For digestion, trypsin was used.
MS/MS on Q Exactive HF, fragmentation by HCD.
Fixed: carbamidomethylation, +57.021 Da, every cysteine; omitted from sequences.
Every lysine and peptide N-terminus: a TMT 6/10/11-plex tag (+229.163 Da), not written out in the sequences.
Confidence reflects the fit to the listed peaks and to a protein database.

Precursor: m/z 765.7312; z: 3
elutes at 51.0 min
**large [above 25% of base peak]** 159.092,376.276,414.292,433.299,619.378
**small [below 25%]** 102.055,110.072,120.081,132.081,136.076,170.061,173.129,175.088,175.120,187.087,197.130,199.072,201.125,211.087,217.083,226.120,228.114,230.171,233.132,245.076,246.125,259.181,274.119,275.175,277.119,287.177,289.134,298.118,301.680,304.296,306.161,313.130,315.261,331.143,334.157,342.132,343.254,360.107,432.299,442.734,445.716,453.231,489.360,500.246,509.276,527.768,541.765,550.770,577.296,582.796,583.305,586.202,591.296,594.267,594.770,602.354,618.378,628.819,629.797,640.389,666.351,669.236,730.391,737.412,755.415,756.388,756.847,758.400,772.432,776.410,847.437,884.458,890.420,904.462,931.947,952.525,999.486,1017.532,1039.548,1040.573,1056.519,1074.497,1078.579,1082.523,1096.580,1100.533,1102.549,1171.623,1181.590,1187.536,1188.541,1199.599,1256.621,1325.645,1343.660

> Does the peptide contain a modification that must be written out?
No, none.

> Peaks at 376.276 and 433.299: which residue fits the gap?
A residue mass of 57.021, that of glycine (G), matches the observed gap of 57.023.

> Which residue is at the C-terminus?
Lysine [K].

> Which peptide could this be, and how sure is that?
1. IAPEDEDTVGSWFWGK: 99%

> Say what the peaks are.
ion	m/z
y1+	376.276
y2+	433.299
y3+	619.378
y5+	952.525
y7+	1096.580
b1+	343.254
b2+	414.292
b4+	640.389
b5+	755.415
b6+	884.458
b7+	999.486
b8+	1100.533
b9+	1199.599
b10+	1256.621
b11+	1343.660
y3-NH3+	602.354
y3-NH3++	301.680
y7-H2O+	1078.579
b5-H2O+	737.412
b8-H2O+	1082.523
b9-H2O+	1181.590
b11-H2O+	1325.645
a1+	315.261
internal-TV-CO	173.129
internal-DT-H2O	199.072
internal-TV	201.125
internal-DT	217.083
internal-ED	245.076
internal-SW-CO	246.125
internal-SW	274.119
internal-WF-CO	306.161
internal-GSW-H2O	313.130
internal-GSW	331.143
internal-WF	334.157
internal-PED	342.132
internal-DED	360.107
internal-PEDED	586.202
Imm-E	102.055
Imm-F	120.081
Imm-W	159.092
cleaved tag	230.171

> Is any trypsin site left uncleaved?
None present.

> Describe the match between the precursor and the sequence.
Using the theoretical m/z of 765.7281, one obtains an error of +4.0 ppm.